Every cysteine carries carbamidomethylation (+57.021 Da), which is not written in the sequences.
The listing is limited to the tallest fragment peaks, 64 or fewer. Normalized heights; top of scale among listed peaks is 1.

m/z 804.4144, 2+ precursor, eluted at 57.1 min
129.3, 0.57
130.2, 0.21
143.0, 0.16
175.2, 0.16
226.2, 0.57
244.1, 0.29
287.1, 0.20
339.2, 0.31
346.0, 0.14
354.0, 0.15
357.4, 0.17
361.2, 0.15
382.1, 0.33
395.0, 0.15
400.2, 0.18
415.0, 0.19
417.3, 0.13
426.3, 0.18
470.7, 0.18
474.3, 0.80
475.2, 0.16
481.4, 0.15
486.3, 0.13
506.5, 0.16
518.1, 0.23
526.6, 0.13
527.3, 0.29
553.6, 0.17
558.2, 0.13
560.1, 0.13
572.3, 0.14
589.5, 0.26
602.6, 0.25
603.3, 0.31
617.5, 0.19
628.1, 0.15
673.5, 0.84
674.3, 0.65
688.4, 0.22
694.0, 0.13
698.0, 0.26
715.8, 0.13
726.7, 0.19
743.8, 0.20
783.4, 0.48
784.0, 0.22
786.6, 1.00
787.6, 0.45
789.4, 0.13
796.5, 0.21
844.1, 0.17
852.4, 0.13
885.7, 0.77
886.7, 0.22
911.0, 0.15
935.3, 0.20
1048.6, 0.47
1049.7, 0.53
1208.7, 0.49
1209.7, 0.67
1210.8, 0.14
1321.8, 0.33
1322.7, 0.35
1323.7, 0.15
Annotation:
y1 175.2
y4 474.3
y5 602.6
y6 673.5
y7 786.6
y8 885.7
y9 1048.6
y10 1208.7
y11 1321.8
b2 287.1
b3 400.2
y4+i 475.2
y7+i 787.6
y8+i 886.7
Putative IDs:
1. DK[Carbamyl]LCYVIAQPTTR [75%]
2. [Carbamyl]-DKLCYVIAQPTTR [15%]
Observed mass: 1606.814 Da

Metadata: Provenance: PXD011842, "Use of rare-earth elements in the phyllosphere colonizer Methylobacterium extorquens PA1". Taxonomy: Methylorubrum extorquens PA1. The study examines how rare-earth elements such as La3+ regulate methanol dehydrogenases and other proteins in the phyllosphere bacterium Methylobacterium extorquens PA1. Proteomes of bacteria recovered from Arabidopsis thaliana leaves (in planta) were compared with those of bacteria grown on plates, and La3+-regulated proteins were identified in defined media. Sample details: strain: PA1; material: bacterial cells. Protease for the digest: trypsin. The mass spectrometer used was Orbitrap Fusion, with HCD as the fragmentation method. The fragment scans are low resolution (about ±0.5 m/z).